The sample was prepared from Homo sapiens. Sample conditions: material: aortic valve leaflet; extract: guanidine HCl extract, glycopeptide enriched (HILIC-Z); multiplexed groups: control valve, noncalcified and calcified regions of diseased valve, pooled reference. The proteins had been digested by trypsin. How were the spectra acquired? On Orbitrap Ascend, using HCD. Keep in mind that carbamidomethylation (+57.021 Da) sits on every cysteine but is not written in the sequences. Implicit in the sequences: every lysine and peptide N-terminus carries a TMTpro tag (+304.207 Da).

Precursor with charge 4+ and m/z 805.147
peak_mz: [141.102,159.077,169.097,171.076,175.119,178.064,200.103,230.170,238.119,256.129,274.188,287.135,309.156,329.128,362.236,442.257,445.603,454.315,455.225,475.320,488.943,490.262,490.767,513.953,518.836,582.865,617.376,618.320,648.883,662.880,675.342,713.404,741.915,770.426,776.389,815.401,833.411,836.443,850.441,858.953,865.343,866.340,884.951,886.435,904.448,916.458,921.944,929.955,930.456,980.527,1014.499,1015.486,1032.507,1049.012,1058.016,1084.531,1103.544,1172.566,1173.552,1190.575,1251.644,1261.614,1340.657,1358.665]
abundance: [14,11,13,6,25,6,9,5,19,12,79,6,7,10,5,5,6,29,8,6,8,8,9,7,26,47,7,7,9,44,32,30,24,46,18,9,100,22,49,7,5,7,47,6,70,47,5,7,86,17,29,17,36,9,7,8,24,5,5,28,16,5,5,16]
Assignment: GLKEQCTGGCCPASAQAGTGQTDVR
Confidence in the match: very strong
PTMs: only the fixed ones | Theoretical neutral mass: 3216.5571 Da | Bonds covered: 23 of 24 | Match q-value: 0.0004 | Source protein: Tenascin-X (TNXB, P22105) | Protein positions: 116-140
Labelled peaks: 175.119 (y1), 274.188 (y2), 490.262 (y4), 618.320 (y5), 675.342 (y6), 776.389 (y7), 833.411 (y8), 904.448 (y9), 1032.507 (y10), 1103.544 (y11), 1190.575 (y12), 1261.614 (y13), 1358.665 (y14), 362.236 (b1), 475.320 (b2), 454.315 (b3(2+)), 518.836 (b4(2+)), 582.865 (b5(2+)), 662.880 (b6(2+)), 713.404 (b7(2+)), 741.915 (b8(2+)), 770.426 (b9(2+)), 850.441 (b10(2+)), 930.456 (b11(2+)), 1014.499 (b13(2+)), 1058.016 (b14(2+)), 815.401 (y8-H2O), 886.435 (y9-H2O), 1015.486 (y10-NH3), 1172.566 (y12-H2O), 1173.552 (y12-NH3), 1340.657 (y14-H2O), 921.944 (b11-NH3(2+)), 1049.012 (b14-H2O(2+)), 1084.531 (b15-H2O(2+)), 141.102 (internal-PA-CO), 159.077 (internal-TG), 169.097 (internal-PA), 200.103 (internal-AQ), 238.119 (internal-PAS-H2O), 256.129 (internal-PAS), 287.135 (internal-SAQ), 329.128 (internal-CPA), 455.225 (internal-PASAQ)